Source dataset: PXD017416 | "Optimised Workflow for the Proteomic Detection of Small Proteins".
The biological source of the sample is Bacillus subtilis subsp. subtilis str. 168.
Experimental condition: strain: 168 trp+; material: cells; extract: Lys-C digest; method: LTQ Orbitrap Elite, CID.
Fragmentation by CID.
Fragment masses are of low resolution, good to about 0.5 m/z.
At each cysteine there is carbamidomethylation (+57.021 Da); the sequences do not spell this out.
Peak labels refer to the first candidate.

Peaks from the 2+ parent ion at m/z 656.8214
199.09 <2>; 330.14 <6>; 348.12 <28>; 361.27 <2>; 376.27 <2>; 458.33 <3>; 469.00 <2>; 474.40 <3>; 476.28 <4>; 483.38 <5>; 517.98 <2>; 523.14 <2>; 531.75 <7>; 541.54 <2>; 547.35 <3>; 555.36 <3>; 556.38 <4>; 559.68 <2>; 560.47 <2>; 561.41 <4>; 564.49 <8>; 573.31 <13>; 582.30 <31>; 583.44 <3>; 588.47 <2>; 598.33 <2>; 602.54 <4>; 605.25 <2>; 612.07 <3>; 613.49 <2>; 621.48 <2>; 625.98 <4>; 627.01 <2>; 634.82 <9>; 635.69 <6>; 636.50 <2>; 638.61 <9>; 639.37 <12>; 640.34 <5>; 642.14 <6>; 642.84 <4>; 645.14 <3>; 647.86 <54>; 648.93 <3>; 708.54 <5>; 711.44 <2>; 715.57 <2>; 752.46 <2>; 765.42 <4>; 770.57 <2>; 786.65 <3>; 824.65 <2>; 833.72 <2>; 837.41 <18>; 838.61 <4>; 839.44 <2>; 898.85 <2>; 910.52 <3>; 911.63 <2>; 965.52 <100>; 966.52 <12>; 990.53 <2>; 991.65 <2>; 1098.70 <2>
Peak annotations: 330.14 y3-H2O; 348.12 y3; 361.27 b3; 458.33 y4-H2O; 474.40 b4; 476.28 y4; 561.41 b5; 573.31 b10-H2O++; 582.30 b10++; 605.25 y5; 647.86 precursor-H2O++; 708.54 b6; 837.41 b7; 838.61 b7 isotope; 965.52 b8; 966.52 b8 isotope
Hits:
  FGRLSFEQPTM, probability 0.99
Elemental formula: C59H89N15O17S; Error: +0.1 ppm; Intensity explained: 64%; Backbone bonds with an ion: 7 of 10; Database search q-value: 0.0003; Measured neutral mass: 1311.628 Da